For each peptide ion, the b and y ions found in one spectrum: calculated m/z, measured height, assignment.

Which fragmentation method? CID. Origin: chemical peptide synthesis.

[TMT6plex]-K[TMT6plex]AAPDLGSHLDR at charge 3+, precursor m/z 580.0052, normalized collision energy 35
175.1190 10.0% y1
290.1459 2.0% y2
294.2177 13.0% b1(2+)
329.7362 25.0% b2(2+)
365.2548 69.0% b3(2+)
399.2169 4.0% y7(2+)
403.2299 3.0% y3
413.7812 3.0% b4(2+)
471.2946 100.0% b5(2+)
505.2567 5.0% y9(2+)
527.8367 7.0% b6(2+)
540.2889 5.0% y4
540.7753 2.0% y10(2+)
556.3474 9.0% b7(2+)
587.4281 4.0% b1
599.8635 16.0% b8(2+)
627.3209 4.0% y5
658.4652 5.0% b2
668.3929 13.0% b9(2+)
684.3423 10.0% y6
724.9349 4.0% b10(2+)
729.5023 10.0% b3
782.4484 97.0% b11(2+)
797.4265 50.0% y7
912.4534 3.0% y8
941.5820 8.0% b5
1009.5061 28.0% y9
1054.6661 1.0% b6
1080.5432 3.0% y10
1111.6876 1.0% b7
1151.5803 3.0% y11
1198.7196 2.0% b8

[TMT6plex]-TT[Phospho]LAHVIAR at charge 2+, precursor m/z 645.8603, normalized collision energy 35
229.6579 20.0% y4(2+)
246.1561 2.0% y2
331.2179 6.0% b1
359.2401 10.0% y3
417.2096 5.0% b5(2+)
458.3085 10.0% y4
466.7438 5.0% b6(2+)
480.7550 2.0% y8(2+)
512.2319 17.0% b2
523.2859 2.0% b7(2+)
558.8044 6.0% b8(2+)
595.3674 22.0% y5
625.3160 10.0% b3
666.4045 22.0% y6
696.3531 12.0% b4
779.4886 100.0% y7
833.4120 7.0% b5
932.4804 5.0% b6
960.5026 2.0% y8
1045.5645 3.0% b7
1116.6016 7.0% b8

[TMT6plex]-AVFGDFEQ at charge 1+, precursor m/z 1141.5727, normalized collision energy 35
400.2757 15.0% b2
547.3442 16.0% b3
604.3656 7.0% b4
719.3926 100.0% b5
742.3043 3.0% y6
841.3727 5.0% y7
866.4610 5.0% b6
995.5035 17.0% b7

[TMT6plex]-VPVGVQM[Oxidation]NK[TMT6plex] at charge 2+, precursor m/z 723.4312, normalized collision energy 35
329.2386 62.0% b1
376.2757 6.0% y1
426.2914 1.0% b2
461.2549 2.0% y6(2+)
490.3187 6.0% y2
525.3598 7.0% b3
559.3155 56.0% y8(2+)
582.3813 2.0% b4
637.3541 4.0% y3
681.4497 7.0% b5
765.4127 8.0% y4
809.5082 3.0% b6
864.4811 2.0% y5
921.5025 11.0% y6
956.5436 3.0% b7
1020.5709 1.0% y7
1070.5865 2.0% b8
1117.6237 100.0% y8

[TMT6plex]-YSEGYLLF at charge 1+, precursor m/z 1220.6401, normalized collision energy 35
393.2336 4.0% b1
480.2656 4.0% b2
609.3082 12.0% b3
666.3297 24.0% b4
828.4138 1.0% y7
829.3929 54.0% b5
942.4770 93.0% b6
1055.5610 100.0% b7